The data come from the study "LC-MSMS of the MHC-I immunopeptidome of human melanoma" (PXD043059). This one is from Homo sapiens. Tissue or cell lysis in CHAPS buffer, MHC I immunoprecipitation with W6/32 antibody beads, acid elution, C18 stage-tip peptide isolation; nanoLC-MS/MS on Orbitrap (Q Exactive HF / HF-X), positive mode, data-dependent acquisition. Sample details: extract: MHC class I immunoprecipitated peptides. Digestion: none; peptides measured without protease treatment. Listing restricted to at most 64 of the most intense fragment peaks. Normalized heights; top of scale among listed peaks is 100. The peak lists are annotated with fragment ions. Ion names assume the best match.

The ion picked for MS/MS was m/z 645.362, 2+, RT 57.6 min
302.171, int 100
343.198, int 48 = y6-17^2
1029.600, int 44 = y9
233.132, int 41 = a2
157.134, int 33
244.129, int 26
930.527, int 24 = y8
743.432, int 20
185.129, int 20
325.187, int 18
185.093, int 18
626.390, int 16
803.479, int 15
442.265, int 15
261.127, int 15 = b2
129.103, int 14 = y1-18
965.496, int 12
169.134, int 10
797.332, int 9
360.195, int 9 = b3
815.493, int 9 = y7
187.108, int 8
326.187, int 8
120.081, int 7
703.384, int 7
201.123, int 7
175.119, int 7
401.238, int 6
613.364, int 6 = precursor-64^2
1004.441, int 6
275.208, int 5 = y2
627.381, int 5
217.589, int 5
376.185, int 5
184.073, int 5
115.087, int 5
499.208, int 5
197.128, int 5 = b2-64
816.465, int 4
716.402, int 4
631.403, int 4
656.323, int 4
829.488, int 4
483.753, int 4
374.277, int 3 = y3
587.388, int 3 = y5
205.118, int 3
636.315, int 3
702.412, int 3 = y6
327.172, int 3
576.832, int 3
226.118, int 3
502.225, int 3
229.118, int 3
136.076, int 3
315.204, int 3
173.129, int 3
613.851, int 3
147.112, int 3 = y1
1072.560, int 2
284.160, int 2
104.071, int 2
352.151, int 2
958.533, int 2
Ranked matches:
#1 M[Oxidation]IVDLDNVVKK (secure, 99%)
Mods: oxidation on M1
Elemental formula: C56H100N14O18S
Cleavages seen: 8 of 10
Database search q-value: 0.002
Precursor neutral mass: 1288.709 Da
Order taken from the database: M1-I2, N7-V8